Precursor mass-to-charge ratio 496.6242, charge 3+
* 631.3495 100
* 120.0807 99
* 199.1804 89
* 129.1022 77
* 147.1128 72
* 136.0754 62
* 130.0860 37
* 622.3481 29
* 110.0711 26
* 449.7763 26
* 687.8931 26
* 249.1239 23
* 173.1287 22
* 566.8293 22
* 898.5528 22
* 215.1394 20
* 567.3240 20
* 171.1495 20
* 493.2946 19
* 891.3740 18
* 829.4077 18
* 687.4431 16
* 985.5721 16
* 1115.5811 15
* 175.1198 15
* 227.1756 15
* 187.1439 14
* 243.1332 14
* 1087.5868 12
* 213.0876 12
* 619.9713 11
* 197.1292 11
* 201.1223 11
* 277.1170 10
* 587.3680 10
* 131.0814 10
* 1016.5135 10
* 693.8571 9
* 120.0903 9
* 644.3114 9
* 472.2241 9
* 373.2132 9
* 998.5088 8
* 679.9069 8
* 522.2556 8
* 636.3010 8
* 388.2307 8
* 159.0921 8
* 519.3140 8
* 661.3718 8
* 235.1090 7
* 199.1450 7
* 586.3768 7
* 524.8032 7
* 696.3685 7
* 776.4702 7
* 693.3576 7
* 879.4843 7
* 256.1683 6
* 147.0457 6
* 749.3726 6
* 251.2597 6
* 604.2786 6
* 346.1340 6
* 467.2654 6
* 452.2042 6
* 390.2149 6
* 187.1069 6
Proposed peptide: LIEFSPLRATNVK
P(correct): 99%
Modified residues: none | Calculated mass: 1486.8508 Da | Mass error: +0.0 ppm | Share of listed intensity explained: 57% | Cleavages seen: 6 of 12 | Protein match: N-acetylgalactosamine kinase (Galk2, Q68FH4) | Protein's organism: Mus musculus | Neutral mass: 1486.851 Da | Order not fixed by the main ion series: P6-V12
Identified fragments:
120.08 F immonium
129.10 y1-18
130.09 y1-17
147.11 y1
199.18 a2
215.14 int IE-28
227.18 b2
235.11 int FS
243.13 int IE
249.12 int EF-28
277.12 int EF
449.78 y8^2+
493.29 y9^2+
566.83 y10^2+
622.35 y11-18^2+
631.35 y11^2+
687.89 y12^2+
898.55 y8
985.57 y9

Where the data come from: The study's record names Homo sapiens and Mus musculus. The sample: strain: C57BL/6; material: cerebellum; genotype: wild type; extract: whole tissue lysate (8 M urea); method: Orbitrap Exploris 480. Peptides were produced with trypsin as the protease. The fragmentation method was HCD.